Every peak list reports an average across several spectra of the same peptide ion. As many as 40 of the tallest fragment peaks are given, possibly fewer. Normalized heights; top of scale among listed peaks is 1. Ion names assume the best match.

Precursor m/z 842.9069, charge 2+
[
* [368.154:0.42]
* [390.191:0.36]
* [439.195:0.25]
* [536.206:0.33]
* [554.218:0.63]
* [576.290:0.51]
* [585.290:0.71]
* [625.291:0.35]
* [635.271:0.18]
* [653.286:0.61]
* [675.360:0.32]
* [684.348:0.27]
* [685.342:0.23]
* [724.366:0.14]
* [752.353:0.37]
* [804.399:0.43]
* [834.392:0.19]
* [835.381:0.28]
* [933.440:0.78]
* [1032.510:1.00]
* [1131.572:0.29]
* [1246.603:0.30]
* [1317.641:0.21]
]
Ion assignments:
m/z 390.191: y4
m/z 576.290: y6
m/z 675.360: y7
m/z 804.399: y8
m/z 933.440: y9
m/z 1032.510: y10
m/z 1131.572: y11
m/z 1246.603: y12
m/z 1317.641: y13
m/z 368.154: b3
m/z 439.195: b4
m/z 554.218: b5
m/z 653.286: b6
m/z 752.353: b7
m/z 536.206: b5-H2O
m/z 635.271: b6-H2O
m/z 625.291: a6
m/z 724.366: a7
m/z 834.392: prec-NH3²⁺
Top candidate: FGYADVVEEVSVGEGK
P(correct): 99%
Other possibilities: none in contention
PTMs: none | Monoisotopic mass: 1683.7992 Da | Cleavages seen: 9 of 15 | Order not fixed by the main ion series: F1-Y3, S11-V12, G13-K16

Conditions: Taxonomy: Zea mays. Fragmentation technique: CID.